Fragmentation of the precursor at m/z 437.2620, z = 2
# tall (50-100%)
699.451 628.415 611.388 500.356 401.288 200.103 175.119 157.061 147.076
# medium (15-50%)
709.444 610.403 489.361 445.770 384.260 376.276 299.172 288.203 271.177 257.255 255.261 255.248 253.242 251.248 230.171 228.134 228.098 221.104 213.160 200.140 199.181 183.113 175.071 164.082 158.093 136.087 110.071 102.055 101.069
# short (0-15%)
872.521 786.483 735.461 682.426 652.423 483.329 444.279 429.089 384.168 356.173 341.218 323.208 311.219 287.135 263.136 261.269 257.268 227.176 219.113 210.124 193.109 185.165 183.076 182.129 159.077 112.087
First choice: SSAQVLLR
Estimated confidence: 99%
Other contenders: none in contention
Modifications: none; Share of listed intensity explained: 65%; Bond coverage: 7 of 7; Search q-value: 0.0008; Protein: alcohol dehydrogenase (NADP(+)) (A0A3Q2DG47); Position in protein: 252-259; Measured neutral mass: 872.509 Da; Order not shown by the fragments: none
Peak assignments:
101.07	Q immonium
112.09	R-NH3 immonium
147.08	a2
157.06	b2-H2O
158.09	y1-NH3
159.08	internal-SA
175.07	b2
175.12	y1
185.17	internal-VL-CO
199.18	internal-LL-CO
200.10	internal-AQ
200.14	internal-QV-CO
213.16	internal-VL
227.18	internal-LL
228.10	b3-H2O
228.13	internal-QV
271.18	y2-NH3
287.14	internal-SAQ
288.20	y2
299.17	internal-AQV
341.22	internal-QVL
384.26	y3-NH3
401.29	y3
483.33	y4-NH3
500.36	y4
611.39	y5-NH3
628.42	y5
682.43	y6-NH3
699.45	y6
786.48	y7

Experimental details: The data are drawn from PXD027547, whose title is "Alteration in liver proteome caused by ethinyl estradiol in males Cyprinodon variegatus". Organism of origin: Cyprinodon variegatus. Conditions of this sample: run type: fraction series; material: liver; sex: male; TMT mix: 5 ethinyl estradiol 100 ng/L pools and 5 solvent control (DMSO) pools; time: 7 days exposure. Cleaved with trypsin. The data come from LTQ Orbitrap Elite.